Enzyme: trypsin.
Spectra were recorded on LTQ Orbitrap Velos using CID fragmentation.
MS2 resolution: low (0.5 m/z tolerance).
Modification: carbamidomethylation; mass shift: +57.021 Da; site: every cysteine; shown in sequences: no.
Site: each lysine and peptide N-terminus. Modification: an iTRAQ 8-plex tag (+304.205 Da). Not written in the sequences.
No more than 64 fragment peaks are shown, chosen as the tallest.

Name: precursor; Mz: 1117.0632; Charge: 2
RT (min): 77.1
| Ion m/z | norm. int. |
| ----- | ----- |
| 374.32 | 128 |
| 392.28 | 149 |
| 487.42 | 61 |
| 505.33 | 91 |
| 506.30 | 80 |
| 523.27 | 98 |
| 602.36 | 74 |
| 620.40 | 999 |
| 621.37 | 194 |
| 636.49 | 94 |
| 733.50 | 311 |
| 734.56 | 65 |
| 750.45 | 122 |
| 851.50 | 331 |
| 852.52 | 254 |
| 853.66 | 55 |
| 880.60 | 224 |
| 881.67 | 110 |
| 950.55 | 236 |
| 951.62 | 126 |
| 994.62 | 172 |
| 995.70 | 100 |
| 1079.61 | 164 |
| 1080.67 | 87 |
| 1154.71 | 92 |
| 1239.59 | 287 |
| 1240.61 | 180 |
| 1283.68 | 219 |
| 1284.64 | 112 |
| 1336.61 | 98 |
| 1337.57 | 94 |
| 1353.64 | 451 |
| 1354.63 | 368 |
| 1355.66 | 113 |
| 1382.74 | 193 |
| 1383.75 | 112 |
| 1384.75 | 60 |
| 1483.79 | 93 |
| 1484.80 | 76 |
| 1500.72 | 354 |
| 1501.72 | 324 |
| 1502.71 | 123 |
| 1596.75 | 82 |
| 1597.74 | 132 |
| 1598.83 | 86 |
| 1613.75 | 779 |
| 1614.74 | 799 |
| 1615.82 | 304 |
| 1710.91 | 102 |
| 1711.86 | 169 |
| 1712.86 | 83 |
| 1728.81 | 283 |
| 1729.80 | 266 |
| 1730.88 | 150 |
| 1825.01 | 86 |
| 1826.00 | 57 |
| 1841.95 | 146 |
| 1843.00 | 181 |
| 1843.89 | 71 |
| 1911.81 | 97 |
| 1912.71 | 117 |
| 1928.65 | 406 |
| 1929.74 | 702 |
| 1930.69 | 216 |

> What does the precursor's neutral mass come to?
Subtract 1.00728 from the m/z and multiply the result by 2: 2232.112 Da.

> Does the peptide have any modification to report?
No, nothing to report.

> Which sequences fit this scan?
SLDLFNCEVTNLNAYR
Confidence in the match: 0.99

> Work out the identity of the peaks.
b1+	392.28
b2-H2O+	487.42
b2+	505.33
y4+	523.27
b3-H2O+	602.36
b3+	620.40
b3+ iso1	621.37
y5+	636.49
b4+	733.50
b4+ iso1	734.56
y6+	750.45
y7+	851.50
b5+	880.60
b5+ iso1	881.67
y8+	950.55
y8+ iso1	951.62
b6+	994.62
b6+ iso1	995.70
y9+	1079.61
y9+ iso1	1080.67
b7+	1154.71
y10+	1239.59
y10+ iso1	1240.61
b8+	1283.68
b8+ iso1	1284.64
y11-NH3+	1336.61
y11-NH3+ iso1	1337.57
y11+	1353.64
y11+ iso1	1354.63
b9+	1382.74
b9+ iso1	1383.75
b10+	1483.79
b10+ iso1	1484.80
y12+	1500.72
y12+ iso1	1501.72
y13-NH3+	1596.75
b11+	1597.74
b11+ iso1	1598.83
y13+	1613.75
y13+ iso1	1614.74
b12+	1710.91
y14-NH3+	1711.86
y14-NH3+ iso1	1712.86
y14+	1728.81
y14+ iso1	1729.80
b13+	1825.01
b13+ iso1	1826.00
y15+	1841.95
y15+ iso1	1843.00